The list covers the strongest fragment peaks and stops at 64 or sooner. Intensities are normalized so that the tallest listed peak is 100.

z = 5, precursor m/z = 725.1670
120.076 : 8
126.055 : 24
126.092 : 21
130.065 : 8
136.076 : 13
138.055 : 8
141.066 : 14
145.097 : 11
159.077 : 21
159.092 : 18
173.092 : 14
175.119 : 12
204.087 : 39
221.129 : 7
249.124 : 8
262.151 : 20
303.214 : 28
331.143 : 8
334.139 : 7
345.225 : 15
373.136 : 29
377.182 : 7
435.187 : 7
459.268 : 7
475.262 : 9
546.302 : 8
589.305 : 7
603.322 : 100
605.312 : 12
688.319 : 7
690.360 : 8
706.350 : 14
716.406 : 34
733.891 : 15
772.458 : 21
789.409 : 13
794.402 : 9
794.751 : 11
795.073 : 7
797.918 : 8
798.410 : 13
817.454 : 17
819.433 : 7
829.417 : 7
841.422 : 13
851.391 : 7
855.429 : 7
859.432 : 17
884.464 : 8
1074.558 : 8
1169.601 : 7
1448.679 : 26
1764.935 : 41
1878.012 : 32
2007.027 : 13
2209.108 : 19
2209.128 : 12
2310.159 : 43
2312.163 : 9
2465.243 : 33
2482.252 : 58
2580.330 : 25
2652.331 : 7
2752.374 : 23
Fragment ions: none made
Ranking: unknown
Neutral mass: 3620.799 Da

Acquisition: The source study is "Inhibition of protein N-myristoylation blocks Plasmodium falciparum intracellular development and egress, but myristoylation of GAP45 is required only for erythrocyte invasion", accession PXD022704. Sample source (organism): Plasmodium falciparum 3D7. Experimental condition: strain: 3D7; material: schizont-stage parasites (saponin-lysed infected erythrocytes); treatment: vehicle (DMSO); time: 11 hours labelling, 34 to 45 hours post-invasion; medium: RPMI 1640 with Albumax II; extract: YnMyr-labelled proteins, neutravidin enriched. Proteolysis was carried out with trypsin. Acquisition was done on Q Exactive.